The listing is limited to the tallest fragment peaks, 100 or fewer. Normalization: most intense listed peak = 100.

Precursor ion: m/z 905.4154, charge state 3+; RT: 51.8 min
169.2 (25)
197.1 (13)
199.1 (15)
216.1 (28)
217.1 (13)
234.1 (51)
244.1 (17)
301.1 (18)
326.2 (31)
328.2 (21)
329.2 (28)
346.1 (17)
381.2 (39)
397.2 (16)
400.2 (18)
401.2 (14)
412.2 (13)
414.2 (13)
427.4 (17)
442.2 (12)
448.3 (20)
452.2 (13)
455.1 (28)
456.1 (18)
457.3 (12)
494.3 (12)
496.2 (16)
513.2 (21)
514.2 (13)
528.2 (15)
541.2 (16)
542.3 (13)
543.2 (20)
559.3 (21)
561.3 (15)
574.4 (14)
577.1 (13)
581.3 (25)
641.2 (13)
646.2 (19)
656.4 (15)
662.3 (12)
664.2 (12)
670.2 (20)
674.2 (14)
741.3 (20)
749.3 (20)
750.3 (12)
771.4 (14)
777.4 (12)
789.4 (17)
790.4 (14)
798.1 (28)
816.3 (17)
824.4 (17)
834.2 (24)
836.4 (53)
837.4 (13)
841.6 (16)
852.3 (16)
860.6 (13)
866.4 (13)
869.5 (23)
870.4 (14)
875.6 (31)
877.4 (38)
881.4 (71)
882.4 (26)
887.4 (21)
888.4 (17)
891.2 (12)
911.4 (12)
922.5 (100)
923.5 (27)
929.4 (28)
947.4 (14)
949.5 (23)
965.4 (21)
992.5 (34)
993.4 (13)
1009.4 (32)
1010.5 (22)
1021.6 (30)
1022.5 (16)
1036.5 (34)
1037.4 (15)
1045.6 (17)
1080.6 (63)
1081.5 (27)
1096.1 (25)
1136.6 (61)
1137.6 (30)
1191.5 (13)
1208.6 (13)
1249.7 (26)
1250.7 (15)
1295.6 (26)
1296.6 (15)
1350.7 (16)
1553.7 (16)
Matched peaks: {"b2-H2O": 199.1, "y2-H2O": 216.1, "y2": 234.1, "y3": 381.2, "y4": 494.3, "b6": 577.1, "y5": 581.3, "b7-H2O or b13++": 646.2, "b7": 664.2, "y14++": 777.4, "y7": 824.4, "b9": 852.3, "y16++": 875.6, "y8": 881.4, "y8 isotope": 882.4, "b10-H2O": 947.4, "b10": 965.4, "y9-NH3": 992.5, "y9-NH3 isotope": 993.4, "y9": 1009.4, "y9 isotope": 1010.5, "y10": 1080.6, "y10 isotope": 1081.5, "y11-NH3": 1191.5, "y11": 1208.6, "y24++": 1249.7, "y12": 1295.6, "y12 isotope": 1296.6, "y14": 1553.7}
Candidate peptides: {"ESDSSASTSLPVEESQAQGNESLFSK": "99%"}
PTMs: none | Backbone bonds with an ion: 16 of 25 | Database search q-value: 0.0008 | Protein: Protein phosphatase 1 regulatory subunit 3A (PPP1R3A, Q16821) | Protein positions: 1045-1070 | Organism: Homo sapiens | Stretches of unproven order: E1-S2, D3-A6, T8-S9, P11-V12, N20-E21, S25-K26

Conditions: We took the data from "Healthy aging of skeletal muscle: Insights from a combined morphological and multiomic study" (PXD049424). Species of origin: Homo sapiens. Cryosections lysed in SDS buffer with sonication, reduced (TCEP), alkylated (IAA), S-Trap trypsin digestion; nano-LC C18 120 min gradient, DIA acquisition on Orbitrap with iRT standards; MaxQuant library-based LFQ. Recorded for this sample: material: skeletal muscle biopsy; clinical group: healthy (no neuromuscular disorder); extract: whole tissue protein lysate, tryptic digest. The digestion used trypsin. The fragmentation method was HCD, and the measurements were made on Orbitrap Fusion Lumos. Expect fragment mass errors of up to 0.5 m/z.